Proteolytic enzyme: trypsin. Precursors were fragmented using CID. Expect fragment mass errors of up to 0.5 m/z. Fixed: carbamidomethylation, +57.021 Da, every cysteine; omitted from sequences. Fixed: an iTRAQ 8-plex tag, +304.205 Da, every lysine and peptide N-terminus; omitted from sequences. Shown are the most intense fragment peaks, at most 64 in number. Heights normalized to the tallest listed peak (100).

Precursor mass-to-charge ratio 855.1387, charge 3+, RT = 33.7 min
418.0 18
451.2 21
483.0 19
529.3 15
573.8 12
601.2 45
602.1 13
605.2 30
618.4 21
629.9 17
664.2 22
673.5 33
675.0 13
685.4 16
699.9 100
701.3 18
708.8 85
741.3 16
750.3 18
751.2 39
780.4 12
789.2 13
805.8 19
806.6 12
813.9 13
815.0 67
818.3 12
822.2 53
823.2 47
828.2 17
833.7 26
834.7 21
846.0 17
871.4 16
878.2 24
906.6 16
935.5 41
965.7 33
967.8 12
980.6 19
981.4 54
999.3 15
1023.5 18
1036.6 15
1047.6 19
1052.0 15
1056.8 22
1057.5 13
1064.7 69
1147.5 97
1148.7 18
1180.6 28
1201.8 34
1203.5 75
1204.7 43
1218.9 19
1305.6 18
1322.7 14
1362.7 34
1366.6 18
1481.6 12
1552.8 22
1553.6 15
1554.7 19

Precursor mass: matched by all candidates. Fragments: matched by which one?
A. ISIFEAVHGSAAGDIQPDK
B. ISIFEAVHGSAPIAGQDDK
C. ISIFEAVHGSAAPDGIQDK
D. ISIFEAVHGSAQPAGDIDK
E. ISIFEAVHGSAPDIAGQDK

Option E, ISIFEAVHGSAPDIAGQDK. Matched b and y ions per candidate: 17 for A, 19 for B, 18 for C, 17 for D and 23 for E.

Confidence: secure
Assignments: 418.0 [b1] | 451.2 [y1] | 618.4 [b3] | 629.9 [b9^2] | 673.5 [b10^2] | 699.9 [b11-H2O^2] | 708.8 [b11^2] | 750.3 [y12^2] | 751.2 [y4] | 815.0 [b13^2] | 822.2 [y5] | 871.4 [b14^2] | 935.5 [y6] | 965.7 [b6] | 1036.6 [a7] | 1057.5 [b18^2] | 1064.7 [b7] | 1147.5 [y8] | 1148.7 [y8 M+1] | 1201.8 [b8] | 1305.6 [y10] | 1362.7 [y11]